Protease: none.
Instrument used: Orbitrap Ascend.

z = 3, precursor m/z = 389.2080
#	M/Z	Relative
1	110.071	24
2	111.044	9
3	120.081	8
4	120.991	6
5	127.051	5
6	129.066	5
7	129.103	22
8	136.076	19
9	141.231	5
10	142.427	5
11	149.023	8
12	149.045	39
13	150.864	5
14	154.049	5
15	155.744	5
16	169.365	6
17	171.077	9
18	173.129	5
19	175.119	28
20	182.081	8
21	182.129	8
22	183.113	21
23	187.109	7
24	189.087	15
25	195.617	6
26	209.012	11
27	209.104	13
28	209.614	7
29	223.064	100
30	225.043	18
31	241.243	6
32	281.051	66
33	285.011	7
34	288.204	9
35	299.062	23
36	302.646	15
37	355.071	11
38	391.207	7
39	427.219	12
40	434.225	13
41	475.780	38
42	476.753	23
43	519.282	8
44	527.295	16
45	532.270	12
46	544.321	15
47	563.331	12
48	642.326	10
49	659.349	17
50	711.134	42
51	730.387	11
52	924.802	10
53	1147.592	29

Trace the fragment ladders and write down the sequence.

The precursor sits at m/z 389.2080 with charge 3+, so the neutral mass is 1164.602 Da.

Take water plus a proton (19.018) as the start and read the y series from the C-terminus:
y1 175.119: +156.101 = R
y2 288.204: +113.085 = L/I
y4 544.321: +256.117 = a mass that would fit Q + Q
y5 659.349: +115.028 = D
y6 730.387: +71.038 = A
Subtracting the last y ion from MH+: 435.22 = residues left unassigned

Result: <435.22>AD<256.117>LR, incomplete where a mass is shown. Read L as L or I.

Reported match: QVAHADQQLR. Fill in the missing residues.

QVAH weighs 435.223, for the gap of 435.22.
QQ weighs 256.117, for the gap of 256.117.
The peptide's calculated mass is 1164.600 Da.

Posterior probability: 0.99
Fragment annotation: y1+ 175.119 | y2+ 288.204 | y4+ 544.321 | y5+ 659.349 | y6+ 730.387 | y7++ 434.225 | y9++ 519.282 | y4-NH3+ 527.295 | y5-NH3+ 642.326 | b4-H2O++ 209.614 | b6-H2O++ 302.646 | imm(H) 110.071